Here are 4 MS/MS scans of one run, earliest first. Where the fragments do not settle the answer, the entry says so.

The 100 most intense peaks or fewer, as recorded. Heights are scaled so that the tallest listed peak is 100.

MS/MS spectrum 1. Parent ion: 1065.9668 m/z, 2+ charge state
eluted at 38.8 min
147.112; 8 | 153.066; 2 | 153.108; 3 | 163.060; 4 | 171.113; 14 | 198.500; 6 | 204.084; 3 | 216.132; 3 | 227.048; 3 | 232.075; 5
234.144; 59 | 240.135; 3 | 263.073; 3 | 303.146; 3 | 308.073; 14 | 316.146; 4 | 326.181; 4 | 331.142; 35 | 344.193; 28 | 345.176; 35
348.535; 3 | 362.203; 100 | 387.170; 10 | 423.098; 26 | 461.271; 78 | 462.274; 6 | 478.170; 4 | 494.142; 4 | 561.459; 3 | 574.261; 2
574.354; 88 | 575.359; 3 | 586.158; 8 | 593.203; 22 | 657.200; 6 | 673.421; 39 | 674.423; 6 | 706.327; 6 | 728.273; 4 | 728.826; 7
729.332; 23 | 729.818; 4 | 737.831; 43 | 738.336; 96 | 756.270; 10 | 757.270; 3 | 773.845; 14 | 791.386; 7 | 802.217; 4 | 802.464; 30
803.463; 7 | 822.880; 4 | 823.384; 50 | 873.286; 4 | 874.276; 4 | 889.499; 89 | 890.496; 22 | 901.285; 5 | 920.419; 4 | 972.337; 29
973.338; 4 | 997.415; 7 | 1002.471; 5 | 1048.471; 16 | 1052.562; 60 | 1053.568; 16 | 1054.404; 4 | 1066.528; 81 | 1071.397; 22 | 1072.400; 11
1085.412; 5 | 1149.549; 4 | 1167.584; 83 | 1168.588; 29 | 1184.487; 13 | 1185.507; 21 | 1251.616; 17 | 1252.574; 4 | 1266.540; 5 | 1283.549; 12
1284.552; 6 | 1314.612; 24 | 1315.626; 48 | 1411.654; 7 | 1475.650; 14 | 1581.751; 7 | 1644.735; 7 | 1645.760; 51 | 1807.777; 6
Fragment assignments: nothing assigned
Sequence: none found

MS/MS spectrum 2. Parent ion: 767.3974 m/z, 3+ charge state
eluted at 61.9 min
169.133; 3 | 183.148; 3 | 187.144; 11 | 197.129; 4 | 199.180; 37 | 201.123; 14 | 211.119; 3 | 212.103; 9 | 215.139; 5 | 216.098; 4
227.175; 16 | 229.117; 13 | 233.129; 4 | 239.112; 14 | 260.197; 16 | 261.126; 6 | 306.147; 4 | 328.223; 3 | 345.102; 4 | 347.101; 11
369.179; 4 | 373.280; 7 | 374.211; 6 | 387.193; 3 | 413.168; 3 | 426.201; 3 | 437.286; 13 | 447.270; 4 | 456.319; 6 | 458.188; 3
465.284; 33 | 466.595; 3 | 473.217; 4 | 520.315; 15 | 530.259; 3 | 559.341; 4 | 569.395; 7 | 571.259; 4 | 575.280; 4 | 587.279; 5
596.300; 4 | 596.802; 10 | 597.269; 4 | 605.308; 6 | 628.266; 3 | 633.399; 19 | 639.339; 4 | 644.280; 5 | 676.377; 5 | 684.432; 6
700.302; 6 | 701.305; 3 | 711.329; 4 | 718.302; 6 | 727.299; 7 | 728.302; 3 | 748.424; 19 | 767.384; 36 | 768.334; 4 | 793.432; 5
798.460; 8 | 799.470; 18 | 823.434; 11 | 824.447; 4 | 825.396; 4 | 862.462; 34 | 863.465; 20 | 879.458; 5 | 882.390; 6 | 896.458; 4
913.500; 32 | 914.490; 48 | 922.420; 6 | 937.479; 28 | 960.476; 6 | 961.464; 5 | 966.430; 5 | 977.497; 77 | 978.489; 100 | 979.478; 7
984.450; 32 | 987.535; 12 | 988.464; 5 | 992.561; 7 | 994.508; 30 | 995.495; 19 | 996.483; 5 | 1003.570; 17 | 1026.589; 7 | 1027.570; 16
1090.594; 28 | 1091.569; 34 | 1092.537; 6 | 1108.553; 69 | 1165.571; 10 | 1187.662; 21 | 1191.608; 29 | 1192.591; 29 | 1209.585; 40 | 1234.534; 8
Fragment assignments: nothing assigned
Sequence: not identified
Seems to contain ions of: IITHPNFNGNTLDNDIM(ox)LIK [z=3] - 227.175 b2, 260.197 y2, 328.223 b3, 373.280 y3, 465.284 b4, 520.315 y4, 633.399 y5, 676.377 b6, 748.424 y6, 977.497 y8, 994.508 b9, 1108.553 b10

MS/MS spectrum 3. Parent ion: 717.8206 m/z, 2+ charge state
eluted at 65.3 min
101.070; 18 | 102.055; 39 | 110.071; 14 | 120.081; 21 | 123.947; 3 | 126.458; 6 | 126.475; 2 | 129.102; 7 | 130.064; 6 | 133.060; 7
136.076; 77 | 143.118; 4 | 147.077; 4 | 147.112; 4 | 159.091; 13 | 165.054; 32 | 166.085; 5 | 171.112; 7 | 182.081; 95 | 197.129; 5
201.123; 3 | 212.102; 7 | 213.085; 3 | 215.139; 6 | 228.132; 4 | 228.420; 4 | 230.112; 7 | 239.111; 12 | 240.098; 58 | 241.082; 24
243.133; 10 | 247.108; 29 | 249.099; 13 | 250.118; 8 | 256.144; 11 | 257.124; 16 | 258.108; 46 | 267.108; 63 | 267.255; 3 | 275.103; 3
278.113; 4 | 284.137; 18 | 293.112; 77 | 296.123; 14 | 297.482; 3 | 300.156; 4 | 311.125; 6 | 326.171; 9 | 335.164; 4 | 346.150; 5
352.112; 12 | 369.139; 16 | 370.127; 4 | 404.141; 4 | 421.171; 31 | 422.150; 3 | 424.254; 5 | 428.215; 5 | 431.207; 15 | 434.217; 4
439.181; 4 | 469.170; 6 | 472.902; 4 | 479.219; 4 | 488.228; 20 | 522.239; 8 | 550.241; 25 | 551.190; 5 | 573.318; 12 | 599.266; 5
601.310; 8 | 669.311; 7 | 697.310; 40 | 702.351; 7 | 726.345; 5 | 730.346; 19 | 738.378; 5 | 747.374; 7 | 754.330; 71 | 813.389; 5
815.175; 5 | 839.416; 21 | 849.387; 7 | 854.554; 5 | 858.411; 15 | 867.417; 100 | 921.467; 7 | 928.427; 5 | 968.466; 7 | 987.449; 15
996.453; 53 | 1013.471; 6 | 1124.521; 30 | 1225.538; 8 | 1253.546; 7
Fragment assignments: nothing assigned
Sequence: unassigned

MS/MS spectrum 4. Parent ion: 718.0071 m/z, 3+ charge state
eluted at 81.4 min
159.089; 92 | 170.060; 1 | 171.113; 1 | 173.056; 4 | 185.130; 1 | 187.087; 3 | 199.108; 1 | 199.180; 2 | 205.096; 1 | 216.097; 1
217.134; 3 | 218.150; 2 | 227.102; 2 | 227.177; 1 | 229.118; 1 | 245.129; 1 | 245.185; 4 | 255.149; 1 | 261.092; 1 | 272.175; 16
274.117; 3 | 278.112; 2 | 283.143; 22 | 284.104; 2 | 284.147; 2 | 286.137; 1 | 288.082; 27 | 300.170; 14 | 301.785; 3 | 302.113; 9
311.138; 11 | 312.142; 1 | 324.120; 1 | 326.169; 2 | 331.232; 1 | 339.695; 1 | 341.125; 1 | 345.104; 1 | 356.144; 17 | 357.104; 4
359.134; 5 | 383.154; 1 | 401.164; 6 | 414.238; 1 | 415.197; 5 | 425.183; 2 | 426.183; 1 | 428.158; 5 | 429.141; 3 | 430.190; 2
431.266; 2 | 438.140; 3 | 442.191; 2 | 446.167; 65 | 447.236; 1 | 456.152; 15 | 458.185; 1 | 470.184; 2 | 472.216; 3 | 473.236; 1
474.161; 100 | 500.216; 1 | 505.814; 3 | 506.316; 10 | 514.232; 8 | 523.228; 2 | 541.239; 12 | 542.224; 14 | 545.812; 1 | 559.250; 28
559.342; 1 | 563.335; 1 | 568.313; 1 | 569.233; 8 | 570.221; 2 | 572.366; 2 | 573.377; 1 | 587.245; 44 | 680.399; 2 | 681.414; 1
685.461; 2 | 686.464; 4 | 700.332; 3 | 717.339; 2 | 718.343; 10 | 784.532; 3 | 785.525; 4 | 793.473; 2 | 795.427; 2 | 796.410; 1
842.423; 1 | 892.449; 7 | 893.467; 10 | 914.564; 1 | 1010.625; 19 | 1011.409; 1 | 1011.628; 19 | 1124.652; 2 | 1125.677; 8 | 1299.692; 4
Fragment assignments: nothing assigned
Sequence: unidentified
Seems to contain ions of: FYNPEVIQLIAK [z=2] - 218.150 y2, 311.138 b2, 331.232 y3, 425.183 b3, 685.461 y6, 784.532 y7, 1010.625 y9

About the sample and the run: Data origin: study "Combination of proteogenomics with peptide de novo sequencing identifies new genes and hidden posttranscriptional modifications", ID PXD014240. Source species: Sordaria macrospora. Conditions of this sample: strain: R19027 (wild type); genotype: wild type; genome: PRJNA391581; material: mycelium; time: 7 days; medium: BMM liquid medium; method: trypsin digestion, pH 8. The protease used was trypsin.